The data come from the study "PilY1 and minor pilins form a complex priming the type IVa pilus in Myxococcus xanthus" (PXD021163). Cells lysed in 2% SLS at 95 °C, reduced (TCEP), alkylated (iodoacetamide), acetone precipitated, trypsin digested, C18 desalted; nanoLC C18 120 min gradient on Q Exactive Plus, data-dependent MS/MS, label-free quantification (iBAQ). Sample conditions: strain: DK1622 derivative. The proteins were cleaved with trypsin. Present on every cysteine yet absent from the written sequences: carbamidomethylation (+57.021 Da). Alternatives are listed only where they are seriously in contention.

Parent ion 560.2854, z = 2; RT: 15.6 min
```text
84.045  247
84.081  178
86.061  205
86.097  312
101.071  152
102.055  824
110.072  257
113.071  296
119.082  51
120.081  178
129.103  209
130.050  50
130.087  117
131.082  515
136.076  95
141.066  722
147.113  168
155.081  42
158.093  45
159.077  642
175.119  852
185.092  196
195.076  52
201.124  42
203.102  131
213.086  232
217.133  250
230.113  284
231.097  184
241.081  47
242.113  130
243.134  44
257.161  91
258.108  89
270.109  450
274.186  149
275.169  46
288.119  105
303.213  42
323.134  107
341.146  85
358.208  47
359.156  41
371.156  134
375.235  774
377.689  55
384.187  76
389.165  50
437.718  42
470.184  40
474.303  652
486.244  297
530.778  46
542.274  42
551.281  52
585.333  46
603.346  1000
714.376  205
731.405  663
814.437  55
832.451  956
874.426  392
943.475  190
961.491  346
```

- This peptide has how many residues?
  The peptide is 10 residues long.

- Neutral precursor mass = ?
  Multiplying (m/z − 1.00728) by 2 gives a neutral mass of 1118.556 Da.

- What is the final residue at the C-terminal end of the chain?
  That is arginine (R).

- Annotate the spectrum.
  y1 +R 175.119, y2 +V 274.186, y3 +T 375.235, y4 +V 474.303, y5 +E 603.346, y6 +Q 731.405, y7 +T 832.451, y8 +E 961.491, b2 +GT 159.077, b3 +E 288.119, b4 +T 389.165, y1-NH3 158.093, y2-NH3 257.161, y3-NH3 358.208, y5-H2O 585.333, y6-NH3 714.376, y7-H2O 814.437, y8-H2O 943.475, b2-H2O 141.066, b3-H2O 270.109, b4-H2O 371.156, a2 131.082, parent-H2O²⁺ 551.281, internal VT 201.124, internal TE-CO 203.102, internal TE-H2O 213.086, internal TQ 230.113, internal TE 231.097, internal QE 258.108, internal ETQ-H2O 341.146, internal ETQ 359.156, imm. E-H2O 84.045, imm. Q 101.071, imm. E 102.055

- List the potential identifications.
  GTETQEVTVR
ID confidence: secure, 99%
Close rivals: -